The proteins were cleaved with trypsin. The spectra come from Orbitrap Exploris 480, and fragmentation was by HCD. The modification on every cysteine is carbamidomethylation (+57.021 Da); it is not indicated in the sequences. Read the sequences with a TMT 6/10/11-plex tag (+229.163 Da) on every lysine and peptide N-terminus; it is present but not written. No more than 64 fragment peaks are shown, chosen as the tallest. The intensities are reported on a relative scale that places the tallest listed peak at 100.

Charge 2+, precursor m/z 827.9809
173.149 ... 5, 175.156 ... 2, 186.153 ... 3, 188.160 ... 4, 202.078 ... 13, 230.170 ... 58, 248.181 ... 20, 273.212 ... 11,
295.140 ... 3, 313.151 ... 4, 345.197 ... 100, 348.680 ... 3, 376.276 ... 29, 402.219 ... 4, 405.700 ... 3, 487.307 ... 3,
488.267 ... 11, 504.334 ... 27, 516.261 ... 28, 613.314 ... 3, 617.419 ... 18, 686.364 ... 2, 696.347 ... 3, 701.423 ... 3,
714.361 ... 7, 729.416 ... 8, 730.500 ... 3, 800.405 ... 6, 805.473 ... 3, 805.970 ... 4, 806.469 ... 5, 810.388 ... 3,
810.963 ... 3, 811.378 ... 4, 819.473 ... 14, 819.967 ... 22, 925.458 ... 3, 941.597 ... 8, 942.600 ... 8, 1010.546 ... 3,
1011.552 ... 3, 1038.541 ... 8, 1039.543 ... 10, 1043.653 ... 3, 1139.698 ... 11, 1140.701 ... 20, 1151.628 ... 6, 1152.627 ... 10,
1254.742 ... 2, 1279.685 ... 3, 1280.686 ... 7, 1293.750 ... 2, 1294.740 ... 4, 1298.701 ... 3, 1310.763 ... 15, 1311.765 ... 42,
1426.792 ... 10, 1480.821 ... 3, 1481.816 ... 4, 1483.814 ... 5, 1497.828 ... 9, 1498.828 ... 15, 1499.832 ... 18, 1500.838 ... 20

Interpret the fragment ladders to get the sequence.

The precursor's neutral mass is 1653.947 Da, given m/z 827.9809 and charge 2+.

y series | from C-terminus | start H2O + H+ (19.018):
y1 376.276: +357.258 = K(+229.16)
y2 504.334: +128.058 = Q
y3 617.419: +113.085 = L/I
y4 730.500: +113.081 = L/I
y6 941.597: +211.097 = possibly N + P
y8 1139.698: +198.101 = possibly P + T
y10 1310.763: +171.065 = possibly G + N
What is left from the last y ion to MH+: 344.19 = a mass that would fit D, after taking off the terminal +229.16

With a proton (1.007) as the starting point, the b ladder from the N-terminus reads:
b1 345.197: +344.190 = a mass that would fit D, after taking off the terminal +229.16
b2 402.219: +57.022 = G
b3 516.261: +114.042 = N
b4 613.314: +97.053 = P
b5 714.361: +101.047 = T
b7 925.458: +211.097 = possibly N + P
b8 1038.541: +113.083 = L/I
b9 1151.628: +113.087 = L/I
b10 1279.685: +128.057 = Q
Between the last b ion and the whole peptide (MH+ - H2O): 357.26 = K(+229.16)

Combined: <gap 344.190>GNPT<gap 211.097>LLQK. These steps give only the mass of each gap. Each L may be isoleucine.

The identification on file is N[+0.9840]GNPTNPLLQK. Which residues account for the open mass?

344.190 Da is [+229.1629]-N[+0.9840], whose residues add up to 344.190.
211.097 Da is NP, whose residues add up to 211.096.
Peptide mass: 1653.946 Da (calculated).

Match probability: 99%
Matched peaks: b1 at 345.20, whole tag at 230.17, y1 at 376.28, b3 at 516.26, y2 at 504.33, parent-NH3++ isotope at 819.97, y3 at 617.42, y10 at 1310.76, parent-NH3++ at 819.47, y8 at 1139.70, a3 at 488.27, y6 isotope at 942.60, y6 at 941.60, b8 at 1038.54, b5 at 714.36, b9 at 1151.63, b2 at 402.22, b6-NH3 at 811.38, int(NPT) at 313.15, b7 at 925.46, int(NPT-H2O) at 295.14, a8 isotope at 1011.55, y2-NH3 at 487.31, b6-H2O at 810.39, b4 at 613.31, y4 at 730.50, b10 at 1279.69, a8 at 1010.55, b5-H2O at 696.35, a5 at 686.36